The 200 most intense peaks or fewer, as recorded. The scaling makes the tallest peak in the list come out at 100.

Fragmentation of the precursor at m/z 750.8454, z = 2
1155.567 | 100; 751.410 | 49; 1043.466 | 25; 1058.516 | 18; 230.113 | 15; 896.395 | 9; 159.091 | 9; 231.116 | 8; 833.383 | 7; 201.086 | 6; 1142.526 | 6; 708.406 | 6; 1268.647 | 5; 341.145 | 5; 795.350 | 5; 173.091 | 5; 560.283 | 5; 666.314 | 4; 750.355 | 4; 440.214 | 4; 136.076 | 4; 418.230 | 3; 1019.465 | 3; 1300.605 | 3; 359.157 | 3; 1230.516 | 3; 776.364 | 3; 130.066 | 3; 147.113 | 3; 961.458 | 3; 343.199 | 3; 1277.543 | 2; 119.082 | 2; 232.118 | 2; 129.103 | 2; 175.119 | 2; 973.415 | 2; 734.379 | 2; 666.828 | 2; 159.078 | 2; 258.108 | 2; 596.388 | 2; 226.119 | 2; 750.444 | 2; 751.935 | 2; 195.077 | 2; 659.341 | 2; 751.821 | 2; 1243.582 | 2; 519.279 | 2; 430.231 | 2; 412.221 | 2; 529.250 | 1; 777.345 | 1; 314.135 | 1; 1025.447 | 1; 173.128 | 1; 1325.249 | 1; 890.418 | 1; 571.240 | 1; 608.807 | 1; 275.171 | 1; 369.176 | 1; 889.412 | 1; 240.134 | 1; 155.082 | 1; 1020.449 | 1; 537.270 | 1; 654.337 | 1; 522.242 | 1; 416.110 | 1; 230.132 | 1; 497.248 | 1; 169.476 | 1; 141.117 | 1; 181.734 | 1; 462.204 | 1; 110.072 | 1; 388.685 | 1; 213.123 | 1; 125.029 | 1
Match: AEGTVFTEEDFQK, probability 99%
Mods: none | Calculated mass: 1499.6780 Da | Precursor mass error: -1.2 ppm | Intensity explained: 26% | Bond coverage: 10 of 12 | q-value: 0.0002
Fragment matches:
  129.10 y1-H2O
  147.11 y1
  173.09 a2
  201.09 b2
  230.11 a3
  258.11 b3
  275.17 y2
  341.15 b4-H2O
  359.16 b4
  440.21 b5-H2O
  522.24 y8(2+)
  537.27 y4
  666.31 y5
  777.35 y6-H2O
  795.35 y6
  896.40 y7
  1025.45 y8-H2O
  1043.47 y8
  1142.53 y9
  1243.58 y10
  1300.61 y11

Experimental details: The digesting enzyme was trypsin. Acquired on Q Exactive Plus.